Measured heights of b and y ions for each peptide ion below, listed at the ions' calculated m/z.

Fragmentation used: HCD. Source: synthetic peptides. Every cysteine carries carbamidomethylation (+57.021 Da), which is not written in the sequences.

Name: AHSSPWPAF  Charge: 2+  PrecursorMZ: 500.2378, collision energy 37
166.086, 90 <y1>
209.103, 68 <b2>
237.123, 21 <y2>
296.135, 24 <b3>
333.653, 23 <b6++>
334.176, 43 <y3>
383.167, 44 <b4>
480.220, 35 <b5>
666.299, 100 <b6>
834.389, 4 <b8>

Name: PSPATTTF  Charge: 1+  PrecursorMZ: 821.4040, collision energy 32
166.086, 7 <y1>
185.092, 43 <b2>
267.134, 27 <y2>
282.145, 7 <b3>
353.182, 100 <b4>
368.182, 18 <y3>
454.230, 67 <b5>
555.277, 24 <b6>
637.319, 64 <y6>

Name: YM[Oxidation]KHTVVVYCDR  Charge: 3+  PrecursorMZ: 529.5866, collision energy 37
175.119, 36 <y1>
290.146, 8 <y2>
307.124, 3 <y4++>
311.106, 6 <b2>
339.157, 10 <b5++>
388.692, 12 <b6++>
438.226, 4 <b7++>
439.201, 2 <b3>
450.177, 33 <y3>
569.292, 2 <b9++>
574.779, 2 <y9++>
613.240, 100 <y4>
649.307, 2 <b10++>
677.308, 7 <b5>
712.308, 79 <y5>
776.376, 8 <b6>
811.377, 56 <y6>
875.444, 5 <b7>
910.445, 11 <y7>
1011.493, 9 <y8>
1148.552, 2 <y9>

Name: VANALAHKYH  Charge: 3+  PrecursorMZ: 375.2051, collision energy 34
156.077, 100 <y1>
171.113, 20 <b2>
285.156, 2 <b3>
292.651, 23 <y4++>
319.140, 48 <y2>
328.169, 22 <y5++>
384.711, 16 <y6++>
420.230, 16 <y7++>
447.235, 41 <y3>
477.251, 8 <y8++>
512.770, 9 <y9++>
584.294, 31 <y4>
655.331, 43 <y5>
768.415, 14 <y6>
839.452, 10 <y7>

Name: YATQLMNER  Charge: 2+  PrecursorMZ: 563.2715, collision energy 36
175.119, 35 <y1>
235.108, 40 <b2>
304.162, 21 <y2>
336.155, 6 <b3>
418.204, 27 <y3>
464.214, 5 <b4>
549.245, 74 <y4>
662.329, 100 <y5>
790.388, 37 <y6>
891.435, 67 <y7>
962.472, 28 <y8>

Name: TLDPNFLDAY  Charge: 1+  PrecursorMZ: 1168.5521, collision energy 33
182.081, 6 <y1>
215.139, 16 <b2>
253.118, 6 <y2>
330.166, 44 <b3>
368.145, 5 <y3>
481.229, 2 <y4>
541.262, 38 <b5>
628.298, 7 <y5>
688.330, 100 <b6>
742.341, 4 <y6>
801.414, 35 <b7>
839.393, 48 <y7>
916.441, 10 <b8>
954.420, 3 <y8>
987.478, 11 <b9>

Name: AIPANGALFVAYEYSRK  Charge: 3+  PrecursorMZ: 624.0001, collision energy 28
147.113, 4 <y1>
185.128, 18 <b2>
390.246, 5 <y3>
423.211, 11 <y6++>
458.730, 9 <y7++>
508.264, 5 <y8++>
524.283, 14 <b6>
553.309, 14 <y4>
581.798, 5 <y9++>
638.340, 5 <y10++>
673.859, 4 <y11++>
682.352, 18 <y5>
702.370, 11 <y12++>
759.391, 48 <y13++>
794.910, 30 <y14++>
843.436, 100 <y15++>
845.415, 25 <y6>
916.452, 29 <y7>
1015.521, 12 <y8>
1162.589, 12 <y9>
1275.673, 7 <y10>